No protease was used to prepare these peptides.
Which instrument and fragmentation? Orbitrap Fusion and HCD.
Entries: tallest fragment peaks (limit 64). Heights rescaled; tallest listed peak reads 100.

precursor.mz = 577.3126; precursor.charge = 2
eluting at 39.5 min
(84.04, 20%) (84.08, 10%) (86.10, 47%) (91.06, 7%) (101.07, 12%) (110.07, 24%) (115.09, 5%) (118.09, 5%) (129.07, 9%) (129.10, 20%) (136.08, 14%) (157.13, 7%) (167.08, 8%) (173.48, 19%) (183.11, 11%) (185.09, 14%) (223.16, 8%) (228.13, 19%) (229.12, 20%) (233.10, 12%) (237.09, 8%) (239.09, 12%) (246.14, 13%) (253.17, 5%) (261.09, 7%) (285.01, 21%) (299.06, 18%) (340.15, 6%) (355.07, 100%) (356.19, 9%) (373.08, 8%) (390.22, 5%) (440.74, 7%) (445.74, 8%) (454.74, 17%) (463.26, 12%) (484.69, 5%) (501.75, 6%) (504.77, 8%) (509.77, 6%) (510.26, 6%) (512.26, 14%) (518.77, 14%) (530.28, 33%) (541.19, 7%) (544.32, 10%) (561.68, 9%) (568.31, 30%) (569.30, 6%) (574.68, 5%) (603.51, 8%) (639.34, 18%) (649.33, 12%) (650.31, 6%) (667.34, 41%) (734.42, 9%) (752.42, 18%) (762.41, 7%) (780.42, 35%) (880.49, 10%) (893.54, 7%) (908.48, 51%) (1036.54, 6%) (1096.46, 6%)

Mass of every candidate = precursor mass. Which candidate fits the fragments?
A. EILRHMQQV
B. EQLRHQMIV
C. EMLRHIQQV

Candidate C.

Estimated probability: 99%
Explained peaks:
84.04 immonium E-H2O
86.10 immonium L/I
101.07 immonium Q
110.07 immonium H
118.09 y1
228.13 y2-H2O
229.12 y2-NH3
233.10 a2
246.14 y2
261.09 b2
356.19 y3-H2O
445.74 b7-H2O++
454.74 b7++
509.77 b8-H2O++
510.26 b8-NH3++
512.26 b4-H2O
518.77 b8++
530.28 b4
568.31 prec-H2O++
639.34 a5
649.33 b5-H2O
650.31 b5-NH3
667.34 b5
752.42 a6
762.41 b6-H2O
780.42 b6
880.49 a7
893.54 y7
908.48 b7
1036.54 b8